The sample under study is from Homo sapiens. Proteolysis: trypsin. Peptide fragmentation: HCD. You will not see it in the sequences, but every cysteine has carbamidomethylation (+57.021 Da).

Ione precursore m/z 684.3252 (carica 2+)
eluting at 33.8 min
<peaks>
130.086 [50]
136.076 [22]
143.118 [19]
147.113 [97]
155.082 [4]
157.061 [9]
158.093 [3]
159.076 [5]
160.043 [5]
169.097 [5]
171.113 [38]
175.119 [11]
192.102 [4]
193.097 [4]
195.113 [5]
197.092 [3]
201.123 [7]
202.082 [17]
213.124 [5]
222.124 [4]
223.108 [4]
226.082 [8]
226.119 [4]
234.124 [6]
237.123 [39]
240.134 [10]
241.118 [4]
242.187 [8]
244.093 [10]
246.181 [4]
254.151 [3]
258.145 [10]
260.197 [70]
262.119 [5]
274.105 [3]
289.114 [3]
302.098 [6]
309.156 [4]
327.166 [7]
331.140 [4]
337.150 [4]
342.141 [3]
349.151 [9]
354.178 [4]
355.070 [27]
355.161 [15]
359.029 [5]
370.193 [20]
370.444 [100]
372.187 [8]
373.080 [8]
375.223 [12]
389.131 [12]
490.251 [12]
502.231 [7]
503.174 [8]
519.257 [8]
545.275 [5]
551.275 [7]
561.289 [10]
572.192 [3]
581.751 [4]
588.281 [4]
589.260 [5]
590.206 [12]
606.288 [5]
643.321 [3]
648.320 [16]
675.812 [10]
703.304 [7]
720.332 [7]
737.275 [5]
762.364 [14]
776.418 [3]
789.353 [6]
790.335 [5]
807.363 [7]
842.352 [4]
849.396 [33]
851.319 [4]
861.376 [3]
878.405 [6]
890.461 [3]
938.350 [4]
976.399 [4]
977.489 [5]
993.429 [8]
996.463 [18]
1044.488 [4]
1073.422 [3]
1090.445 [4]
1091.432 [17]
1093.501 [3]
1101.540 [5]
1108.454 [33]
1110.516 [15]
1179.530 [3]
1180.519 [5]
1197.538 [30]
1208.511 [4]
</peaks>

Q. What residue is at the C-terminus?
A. Lysine, written K.

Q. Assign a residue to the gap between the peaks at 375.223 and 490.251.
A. That is a gap of 115.028, so it matches aspartate (D) (residue mass 115.027).

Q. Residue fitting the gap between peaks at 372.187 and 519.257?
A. The gap amounts to 147.070; the matching residue is phenylalanine (F) at residue mass 147.068.

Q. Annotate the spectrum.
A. 147.113 is y1, 260.197 is y2, 375.223 is y3, 490.251 is y4, 561.289 is y5, 648.320 is y6, 762.364 is y7, 849.396 is y8, 996.463 is y9, 1110.516 is y10, 1197.538 is y11, 171.113 is b1, 258.145 is b2, 372.187 is b3, 519.257 is b4, 606.288 is b5, 720.332 is b6, 807.363 is b7, 878.405 is b8, 993.429 is b9, 1108.454 is b10, 130.086 is y1-17, 242.187 is y2-18, 1179.530 is y11-18, 1180.519 is y11-17, 240.134 is b2-18, 241.118 is b2-17, 354.178 is b3-18, 355.161 is b3-17, 502.231 is b4-17, 588.281 is b5-18, 589.260 is b5-17, 703.304 is b6-17, 789.353 is b7-18, 790.335 is b7-17, 861.376 is b8-17, 976.399 is b9-17, 1090.445 is b10-18, 1091.432 is b10-17, 143.118 is a1, 675.812 is parent-17(2+), 159.076 is int. SA, 202.082 is int. SN, 234.124 is int. NF-28, 262.119 is int. NF, 274.105 is int. SAD, 289.114 is int. SNS, 302.098 is int. ADD, 331.140 is int. SNF-18, 349.151 is int. SNF, 389.131 is int. SADD

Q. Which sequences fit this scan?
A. [Acetyl]-KSNFSNSADDIK (confidence 99%)

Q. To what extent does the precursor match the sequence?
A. The calculated value is m/z 684.3255, and the resulting error is -0.5 ppm.

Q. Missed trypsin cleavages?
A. The enzyme failed to cut after K1, giving a count of 1.